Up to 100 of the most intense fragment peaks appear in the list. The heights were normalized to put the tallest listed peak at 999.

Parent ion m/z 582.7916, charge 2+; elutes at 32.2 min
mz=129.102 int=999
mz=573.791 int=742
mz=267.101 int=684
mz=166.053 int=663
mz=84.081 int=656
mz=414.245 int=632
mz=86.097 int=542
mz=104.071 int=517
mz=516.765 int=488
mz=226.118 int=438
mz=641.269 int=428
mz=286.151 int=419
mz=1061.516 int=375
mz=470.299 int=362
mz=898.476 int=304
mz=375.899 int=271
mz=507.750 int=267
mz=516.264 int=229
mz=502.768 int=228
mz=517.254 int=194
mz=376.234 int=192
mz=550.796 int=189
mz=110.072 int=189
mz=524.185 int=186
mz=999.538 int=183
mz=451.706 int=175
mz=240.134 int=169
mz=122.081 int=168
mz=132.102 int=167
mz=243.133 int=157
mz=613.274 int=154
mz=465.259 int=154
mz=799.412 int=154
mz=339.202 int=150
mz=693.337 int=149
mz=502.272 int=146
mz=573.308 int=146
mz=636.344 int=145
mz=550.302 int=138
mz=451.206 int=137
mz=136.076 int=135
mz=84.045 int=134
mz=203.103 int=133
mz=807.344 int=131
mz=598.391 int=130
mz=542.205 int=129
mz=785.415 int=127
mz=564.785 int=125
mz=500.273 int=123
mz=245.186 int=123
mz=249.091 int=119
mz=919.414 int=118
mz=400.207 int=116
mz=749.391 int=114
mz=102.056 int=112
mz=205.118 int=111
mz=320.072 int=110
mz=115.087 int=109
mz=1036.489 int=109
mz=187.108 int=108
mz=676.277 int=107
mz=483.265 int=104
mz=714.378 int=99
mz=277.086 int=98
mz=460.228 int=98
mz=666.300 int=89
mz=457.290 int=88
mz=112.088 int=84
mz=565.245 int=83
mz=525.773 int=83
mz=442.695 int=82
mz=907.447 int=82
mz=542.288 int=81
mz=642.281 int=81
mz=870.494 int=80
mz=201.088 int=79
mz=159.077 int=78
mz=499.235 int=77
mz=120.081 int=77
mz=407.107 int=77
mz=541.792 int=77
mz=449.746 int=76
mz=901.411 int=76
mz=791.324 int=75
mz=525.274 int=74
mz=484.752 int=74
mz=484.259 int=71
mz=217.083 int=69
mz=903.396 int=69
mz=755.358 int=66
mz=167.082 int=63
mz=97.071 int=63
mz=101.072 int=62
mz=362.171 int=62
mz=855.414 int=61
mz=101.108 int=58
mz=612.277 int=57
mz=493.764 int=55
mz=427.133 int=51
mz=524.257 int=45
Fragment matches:
573.791	precursor-H2O++
267.101	y2
166.053	y1
84.081	immonium K-NH3
86.097	immonium L/I
898.476	b7
550.796	precursor-CH4SO++
110.072	immonium H
999.538	b8
240.134	b2-H2O
799.412	b6
636.344	b5
136.076	immonium Y
84.045	immonium E-H2O
203.103	y2-CH4SO
500.273	b8++
249.091	y2-H2O
400.207	b6++
102.056	immonium E
1036.489	y8
666.300	y5
907.447	y7
449.746	b7++
101.072	immonium Q
101.108	a1
Shortlist:
1. KELQHYVTM[Oxidation] (99%)
Modifications: oxidation on M9
Calculated mass: 1163.5645 Da
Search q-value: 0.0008
Order taken from the database: L3-Q4

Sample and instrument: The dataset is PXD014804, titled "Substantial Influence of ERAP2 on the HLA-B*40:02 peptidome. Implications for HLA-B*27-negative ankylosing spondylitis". Sampled organism(s): Homo sapiens. Recorded for this sample: strain: HMy2.C1R transfected with HLA-B*40:02; material: B lymphoblastoid cells; extract: HLA class I-bound peptides (W6/32 immunoaffinity, acid elution). Take into account that no protease digestion was applied to these peptides. The mass spectrometer used was Q Exactive, with HCD as the fragmentation method.